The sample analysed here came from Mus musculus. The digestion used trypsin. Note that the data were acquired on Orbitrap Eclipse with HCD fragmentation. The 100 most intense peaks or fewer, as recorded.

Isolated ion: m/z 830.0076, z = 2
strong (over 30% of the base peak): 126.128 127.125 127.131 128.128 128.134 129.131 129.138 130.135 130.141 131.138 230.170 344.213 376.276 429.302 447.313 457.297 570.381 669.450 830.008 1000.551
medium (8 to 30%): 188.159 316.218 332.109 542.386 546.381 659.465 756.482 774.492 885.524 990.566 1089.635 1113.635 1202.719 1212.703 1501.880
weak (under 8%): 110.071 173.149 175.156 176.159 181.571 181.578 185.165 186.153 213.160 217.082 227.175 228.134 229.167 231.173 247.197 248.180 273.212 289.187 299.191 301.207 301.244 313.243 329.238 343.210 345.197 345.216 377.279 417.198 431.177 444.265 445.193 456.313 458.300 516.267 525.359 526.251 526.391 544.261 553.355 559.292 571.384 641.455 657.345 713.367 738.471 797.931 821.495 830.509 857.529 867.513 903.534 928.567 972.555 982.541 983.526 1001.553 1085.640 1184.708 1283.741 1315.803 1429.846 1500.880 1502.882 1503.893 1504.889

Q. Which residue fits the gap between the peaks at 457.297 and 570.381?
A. The gap is 113.084, which matches leucine or isoleucine (L/I), residue mass 113.084.

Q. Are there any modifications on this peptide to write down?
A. Yes. Modification entry: a TMT 6/10/11-plex tag on the N-terminus and a TMT 6/10/11-plex tag on K11.

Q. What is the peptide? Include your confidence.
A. [TMT6plex]-NILVSEDLVAK[TMT6plex]
Certainty: 99%

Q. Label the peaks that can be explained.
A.
* 126.128 = reporter ion
* 127.125 = reporter ion
* 127.131 = reporter ion
* 128.128 = reporter ion
* 128.134 = reporter ion
* 129.131 = reporter ion
* 129.138 = reporter ion
* 130.135 = reporter ion
* 130.141 = reporter ion
* 131.138 = reporter ion
* 185.165 = int LV-CO
* 213.160 = int LV
* 217.082 = int SE
* 227.175 = int IL
* 230.170 = intact tag
* 231.173 = intact tag iso1
* 316.218 = a1
* 332.109 = int SED
* 344.213 = b1
* 345.216 = b1 iso1
* 376.276 = y1
* 377.279 = y1 iso1
* 429.302 = a2
* 431.177 = int VSED
* 445.193 = int SEDL
* 447.313 = y2
* 457.297 = b2
* 458.300 = b2 iso1
* 542.386 = a3
* 546.381 = y3
* 553.355 = b3-NH3
* 570.381 = b3
* 571.384 = b3 iso1
* 641.455 = y4-H2O
* 659.465 = y4
* 669.450 = b4
* 738.471 = b5-H2O
* 756.482 = b5
* 774.492 = y5
* 821.495 = p-NH3²⁺
* 830.008 = p²⁺
* 830.509 = p²⁺ iso1
* 857.529 = a6
* 867.513 = b6-H2O
* 885.524 = b6
* 903.534 = y6
* 972.555 = y7-H2O
* 982.541 = b7-H2O
* 983.526 = b7-NH3
* 990.566 = y7
* 1000.551 = b7
* 1001.553 = b7 iso1
* 1085.640 = a8
* 1089.635 = y8
* 1113.635 = b8
* 1184.708 = y9-H2O
* 1202.719 = y9
* 1212.703 = b9
* 1283.741 = b10
* 1315.803 = y10

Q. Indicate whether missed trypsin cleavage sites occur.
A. No missed cleavages.

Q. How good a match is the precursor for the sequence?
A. The m/z calculates to 830.0083, so the error is -0.8 ppm.